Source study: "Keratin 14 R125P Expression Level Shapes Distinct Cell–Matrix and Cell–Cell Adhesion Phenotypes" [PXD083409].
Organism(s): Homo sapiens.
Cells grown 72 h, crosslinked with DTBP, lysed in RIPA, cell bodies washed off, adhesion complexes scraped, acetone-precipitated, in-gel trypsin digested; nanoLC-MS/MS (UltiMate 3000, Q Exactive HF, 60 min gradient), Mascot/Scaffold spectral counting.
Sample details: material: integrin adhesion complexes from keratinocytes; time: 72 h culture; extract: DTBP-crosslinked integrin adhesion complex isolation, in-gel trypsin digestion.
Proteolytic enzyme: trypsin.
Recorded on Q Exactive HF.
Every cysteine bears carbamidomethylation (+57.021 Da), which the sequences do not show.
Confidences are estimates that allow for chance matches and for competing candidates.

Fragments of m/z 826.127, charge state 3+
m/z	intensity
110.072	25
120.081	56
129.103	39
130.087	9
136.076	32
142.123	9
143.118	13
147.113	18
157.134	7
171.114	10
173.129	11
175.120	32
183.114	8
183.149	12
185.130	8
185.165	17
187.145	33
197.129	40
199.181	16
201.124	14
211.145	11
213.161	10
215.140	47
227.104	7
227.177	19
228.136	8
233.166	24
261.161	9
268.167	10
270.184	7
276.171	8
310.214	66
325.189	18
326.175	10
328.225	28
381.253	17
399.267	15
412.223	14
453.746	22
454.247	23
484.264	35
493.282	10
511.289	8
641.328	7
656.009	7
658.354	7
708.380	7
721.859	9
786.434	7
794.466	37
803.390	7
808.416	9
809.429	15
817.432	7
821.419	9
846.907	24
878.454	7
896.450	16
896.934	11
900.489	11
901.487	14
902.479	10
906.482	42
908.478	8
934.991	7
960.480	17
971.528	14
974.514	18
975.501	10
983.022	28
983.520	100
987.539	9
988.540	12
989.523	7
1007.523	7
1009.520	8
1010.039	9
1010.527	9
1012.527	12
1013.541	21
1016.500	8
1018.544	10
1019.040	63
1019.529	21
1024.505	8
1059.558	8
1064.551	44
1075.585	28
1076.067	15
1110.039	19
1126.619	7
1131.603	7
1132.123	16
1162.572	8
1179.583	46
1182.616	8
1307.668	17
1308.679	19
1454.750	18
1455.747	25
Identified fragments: 175.120 = y1 | 276.171 = y2 | 484.264 = y4 | 809.429 = y7 | 906.482 = y8 | 453.746 = y8^2 | 1007.523 = y9 | 1064.551 = y10 | 1179.583 = y11 | 1307.668 = y12 | 1454.750 = y13 | 983.022 = y18^2 | 1018.544 = y19^2 | 1131.603 = y21^2 | 215.140 = b2 | 328.225 = b3 | 989.523 = y9-H2O | 974.514 = y18-NH3^2 | 1009.520 = y19-H2O^2 | 197.129 = b2-H2O | 310.214 = b3-H2O | 988.540 = b19-NH3^2 | 187.145 = a2 | 325.189 = internal PLN | 326.175 = internal PID | 412.223 = internal PLNS | 511.289 = internal PLNSV | 658.354 = internal PLNSVF | 110.072 = immonium H | 120.081 = immonium F | 454.247 = y8^2+i | 1308.679 = y12+i | 1455.747 = y13+i
Proposed sequence: LTLLAPLNSVFKDGTPPIDAHTR (99%)
Formula: C112H182N30O33
Monoisotopic mass: 2475.3486 Da
Matched intensity: 44%
Bonds covered: 14 of 22
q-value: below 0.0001
Taxon: Homo sapiens
Measured neutral mass: 2475.359 Da